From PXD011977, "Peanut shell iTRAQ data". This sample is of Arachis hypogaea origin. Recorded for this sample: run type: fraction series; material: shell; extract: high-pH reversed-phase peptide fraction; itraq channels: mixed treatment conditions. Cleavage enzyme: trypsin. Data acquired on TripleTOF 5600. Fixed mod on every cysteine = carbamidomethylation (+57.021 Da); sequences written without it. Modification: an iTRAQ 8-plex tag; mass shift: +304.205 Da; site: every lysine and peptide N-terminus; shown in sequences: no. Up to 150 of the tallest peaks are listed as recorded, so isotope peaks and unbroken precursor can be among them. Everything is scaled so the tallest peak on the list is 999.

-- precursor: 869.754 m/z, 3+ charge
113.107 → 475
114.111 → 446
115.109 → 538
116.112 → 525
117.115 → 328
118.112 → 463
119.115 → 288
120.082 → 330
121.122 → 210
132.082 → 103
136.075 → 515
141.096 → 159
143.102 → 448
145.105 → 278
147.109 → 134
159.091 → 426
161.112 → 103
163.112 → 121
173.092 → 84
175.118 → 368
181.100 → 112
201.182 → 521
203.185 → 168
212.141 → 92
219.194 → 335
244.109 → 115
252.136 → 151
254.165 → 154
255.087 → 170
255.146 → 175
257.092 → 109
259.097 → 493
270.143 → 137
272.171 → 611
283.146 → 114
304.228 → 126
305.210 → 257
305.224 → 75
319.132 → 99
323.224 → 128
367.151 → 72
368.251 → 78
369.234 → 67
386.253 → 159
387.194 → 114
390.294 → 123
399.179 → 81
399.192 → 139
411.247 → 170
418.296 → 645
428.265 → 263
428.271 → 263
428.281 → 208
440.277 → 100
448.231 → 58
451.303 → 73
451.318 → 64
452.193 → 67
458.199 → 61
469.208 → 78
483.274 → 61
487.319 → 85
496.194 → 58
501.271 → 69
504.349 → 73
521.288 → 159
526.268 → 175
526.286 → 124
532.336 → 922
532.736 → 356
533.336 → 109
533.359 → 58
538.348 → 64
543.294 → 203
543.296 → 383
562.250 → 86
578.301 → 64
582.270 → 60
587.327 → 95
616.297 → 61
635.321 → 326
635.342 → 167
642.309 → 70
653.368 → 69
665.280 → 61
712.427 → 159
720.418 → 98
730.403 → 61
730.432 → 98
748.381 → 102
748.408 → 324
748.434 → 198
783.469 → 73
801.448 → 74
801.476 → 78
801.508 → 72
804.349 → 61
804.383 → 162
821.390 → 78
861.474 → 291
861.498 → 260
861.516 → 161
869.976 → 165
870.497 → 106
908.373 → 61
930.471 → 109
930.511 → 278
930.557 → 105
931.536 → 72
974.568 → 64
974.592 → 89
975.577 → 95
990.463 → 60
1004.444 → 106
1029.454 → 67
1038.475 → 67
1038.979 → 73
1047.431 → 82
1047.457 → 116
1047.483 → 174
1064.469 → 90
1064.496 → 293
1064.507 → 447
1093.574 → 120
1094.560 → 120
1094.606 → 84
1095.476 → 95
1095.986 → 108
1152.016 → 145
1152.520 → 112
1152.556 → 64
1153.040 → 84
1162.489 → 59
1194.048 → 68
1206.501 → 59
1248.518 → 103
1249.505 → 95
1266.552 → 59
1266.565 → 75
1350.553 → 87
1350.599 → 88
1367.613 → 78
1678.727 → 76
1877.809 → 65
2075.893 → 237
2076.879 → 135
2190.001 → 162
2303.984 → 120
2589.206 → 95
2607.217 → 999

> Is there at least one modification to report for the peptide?
Negative.

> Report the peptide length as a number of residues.
Residues: 19.

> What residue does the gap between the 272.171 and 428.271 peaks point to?
Observed 156.100, residue mass 156.101, matched to arginine (R).

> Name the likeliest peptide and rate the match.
{"LNPTAEYFTSDGWYDDRPR": 0.99}

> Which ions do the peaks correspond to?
{"2607.217": "precursor", "532.336": "b2", "418.296": "b1", "272.171": "y2", "115.109": "reporter", "116.112": "reporter", "136.075": "immonium Y", "113.107": "reporter", "118.112": "reporter", "114.111": "reporter", "159.091": "immonium W", "543.296": "y4", "175.118": "y1", "117.115": "reporter", "1064.496": "y8", "119.115": "reporter", "930.511": "b6", "428.271": "y3", "305.210": "intact tag", "2075.893": "y17", "121.122": "reporter", "255.146": "y2-NH3", "526.268": "y4-NH3", "411.247": "y3-NH3", "712.427": "b4-H2O", "252.136": "int. PTA-H2O", "270.143": "int. PTA", "390.294": "a1", "1093.574": "b7", "1047.457": "y8-NH3", "533.336": "b2 M+1", "1095.986": "y18++ M+1", "1248.518": "y10-H2O", "730.432": "b4", "1095.476": "y18++", "1249.505": "y10-NH3", "1350.553": "y11-NH3", "562.250": "int. PTAEY", "801.476": "b5", "1367.613": "y11", "821.390": "y6", "1266.565": "y10", "783.469": "b5-H2O", "504.349": "a2", "1038.979": "y17++ M+1", "1038.475": "y17++", "1029.454": "y17-H2O++", "1877.809": "y15", "804.349": "y6-NH3", "1162.489": "y9-NH3"}

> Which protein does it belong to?
1,4-alpha-glucan-branching enzyme 1, chloroplastic/amyloplastic (Ahy_B06g083189, A0A444YPD7), residues 811 to 829.

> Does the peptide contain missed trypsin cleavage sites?
Missed sites: 0.

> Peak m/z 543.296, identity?
That's y4 at m/z 543.296, in other words the last 4 residues (DRPR), charge 1+.